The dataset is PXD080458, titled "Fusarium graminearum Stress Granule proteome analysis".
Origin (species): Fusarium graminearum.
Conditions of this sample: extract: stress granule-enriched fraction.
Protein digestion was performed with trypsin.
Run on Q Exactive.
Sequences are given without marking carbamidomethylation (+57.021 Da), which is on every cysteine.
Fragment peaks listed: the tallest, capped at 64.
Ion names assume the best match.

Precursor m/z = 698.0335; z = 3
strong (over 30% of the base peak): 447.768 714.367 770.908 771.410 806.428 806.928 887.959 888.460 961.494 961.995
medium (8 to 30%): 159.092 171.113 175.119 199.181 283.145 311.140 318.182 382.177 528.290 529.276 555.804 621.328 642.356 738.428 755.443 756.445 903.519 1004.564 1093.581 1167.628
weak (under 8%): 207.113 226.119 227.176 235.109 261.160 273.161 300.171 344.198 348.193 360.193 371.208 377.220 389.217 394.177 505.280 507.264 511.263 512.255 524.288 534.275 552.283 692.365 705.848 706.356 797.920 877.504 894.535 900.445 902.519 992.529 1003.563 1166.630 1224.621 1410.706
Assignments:
mz,ion
175.119,y1 +R
528.290,y4 +PQQ
738.428,y6 +PL
894.535,y7 +R
447.768,y7++
505.280,y8++ +D
555.804,y9++ +T
621.328,y10++ +M
714.367,y11++ +W
770.908,y12++ +L
806.428,y13++ +A
887.959,y14++ +Y
961.494,y15++ +F
171.113,b2 +GL
318.182,b3 +F
552.283,b5 +YA
511.263,y4-NH3
877.504,y7-NH3
992.529,y8-NH3
1093.581,y9-NH3
1224.621,y10-NH3
1410.706,y11-NH3
705.848,y11-NH3++
797.920,y13-NH3++
300.171,b3-H2O
534.275,b5-H2O
524.288,a5
207.113,int YA-CO
226.119,int PQ
235.109,int YA
261.160,int LF
283.145,int FY-CO
311.140,int FY
348.193,int YAL
371.208,int ALW
382.177,int FYA
159.092,imm(W)
771.410,y12++ iso1
806.928,y13++ iso1
888.460,y14++ iso1
961.995,y15++ iso1
Best hit: GLFYALWMTDRPLPQQR
Confidence: 99%
Elemental formula: C97H146N26O24S
Monoisotopic mass: 2091.0724 Da
Bond coverage: 12 of 16
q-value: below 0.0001
Precursor neutral mass: 2091.079 Da
Order taken from the database: G1-L2, P12-L13, P14-Q16